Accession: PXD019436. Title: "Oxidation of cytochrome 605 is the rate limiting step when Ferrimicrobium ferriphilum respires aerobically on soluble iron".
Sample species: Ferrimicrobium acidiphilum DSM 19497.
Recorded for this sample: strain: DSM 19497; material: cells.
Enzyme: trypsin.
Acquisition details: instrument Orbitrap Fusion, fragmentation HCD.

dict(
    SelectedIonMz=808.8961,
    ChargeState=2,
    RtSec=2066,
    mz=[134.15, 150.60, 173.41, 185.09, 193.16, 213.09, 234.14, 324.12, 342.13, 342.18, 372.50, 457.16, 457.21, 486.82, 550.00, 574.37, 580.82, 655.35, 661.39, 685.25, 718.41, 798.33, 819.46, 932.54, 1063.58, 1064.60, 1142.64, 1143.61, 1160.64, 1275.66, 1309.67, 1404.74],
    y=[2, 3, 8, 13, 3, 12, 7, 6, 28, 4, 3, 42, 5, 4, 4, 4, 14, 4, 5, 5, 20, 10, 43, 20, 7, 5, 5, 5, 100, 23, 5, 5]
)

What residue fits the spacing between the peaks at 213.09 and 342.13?
A gap of 129.04 fits glutamate (E), residue mass 129.04.

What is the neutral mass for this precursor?
That works out to 1615.778 Da: (m/z − 1.00728) × 2.

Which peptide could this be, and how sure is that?
DPEDPMLTGSLNISK
Confidence: 99%

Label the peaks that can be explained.
a2 185.09, b2 213.09, y2 234.14, b3-H2O 324.12, b3 342.13, b4 457.16, DPML internal 457.21, y11(2+) 580.82, y6 661.39, b6 685.25, y7 718.41, b7 798.33, y8 819.46, y9 932.54, y10 1063.58, y11-NH3 1143.61, y11 1160.64, y12 1275.66

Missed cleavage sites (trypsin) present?
None present.

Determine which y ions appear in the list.
y2, y6, y7, y8, y9, y10, y11 and y12.

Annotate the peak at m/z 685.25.
That peak, m/z 685.25, is b6: the first 6 residues (DPEDPM), charge 1+.

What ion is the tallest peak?
Ion y11 is the peak at m/z 1160.64: the last 11 residues (PMLTGSLNISK), charge 1+.